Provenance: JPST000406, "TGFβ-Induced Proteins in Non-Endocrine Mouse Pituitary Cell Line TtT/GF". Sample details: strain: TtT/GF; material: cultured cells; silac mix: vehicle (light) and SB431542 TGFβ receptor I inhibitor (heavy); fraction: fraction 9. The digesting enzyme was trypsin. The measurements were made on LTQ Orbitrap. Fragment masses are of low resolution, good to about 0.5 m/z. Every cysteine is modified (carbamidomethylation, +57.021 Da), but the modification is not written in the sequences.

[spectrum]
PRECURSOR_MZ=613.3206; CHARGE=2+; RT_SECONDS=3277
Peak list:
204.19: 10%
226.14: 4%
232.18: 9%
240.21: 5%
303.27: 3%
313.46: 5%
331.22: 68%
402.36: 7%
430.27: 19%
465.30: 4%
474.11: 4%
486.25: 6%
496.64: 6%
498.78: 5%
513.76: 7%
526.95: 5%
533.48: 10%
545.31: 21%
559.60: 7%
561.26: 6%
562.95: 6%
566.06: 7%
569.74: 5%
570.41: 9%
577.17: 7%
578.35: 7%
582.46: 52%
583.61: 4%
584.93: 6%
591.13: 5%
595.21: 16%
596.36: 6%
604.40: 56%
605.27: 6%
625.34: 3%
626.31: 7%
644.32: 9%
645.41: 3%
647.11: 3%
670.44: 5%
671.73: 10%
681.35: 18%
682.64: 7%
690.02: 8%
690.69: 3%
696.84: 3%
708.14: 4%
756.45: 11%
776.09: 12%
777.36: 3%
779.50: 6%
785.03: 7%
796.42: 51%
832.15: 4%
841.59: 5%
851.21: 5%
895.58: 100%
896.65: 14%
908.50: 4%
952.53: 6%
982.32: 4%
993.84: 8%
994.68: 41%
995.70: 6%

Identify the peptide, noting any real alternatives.
CAVVDVPFGGAK(+6.02) (prob. 0.99)

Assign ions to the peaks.
204.19 a2, 232.18 b2, 303.27 a3, 331.22 b3, 402.36 a4, 430.27 b4, 533.48 y11^2, 545.31 b5, 582.46 y6, 583.61 y6 13C, 604.40 precursor-18^2, 626.31 b6-18, 644.32 b6, 645.41 b6 13C, 681.35 y7, 779.50 y8-17, 796.42 y8, 895.58 y9, 896.65 y9 13C, 994.68 y10, 995.70 y10 13C

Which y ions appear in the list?
y6, y7, y8, y9, y10 and y11.

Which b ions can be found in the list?
b2, b3, b4, b5 and b6.

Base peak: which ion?
m/z 895.58 is identified as y9, representing the last 9 residues (VDVPFGGAK), charge 1+.

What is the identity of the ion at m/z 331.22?
The identity of the m/z 331.22 peak is b3: the first 3 residues (CAV), charge 1+.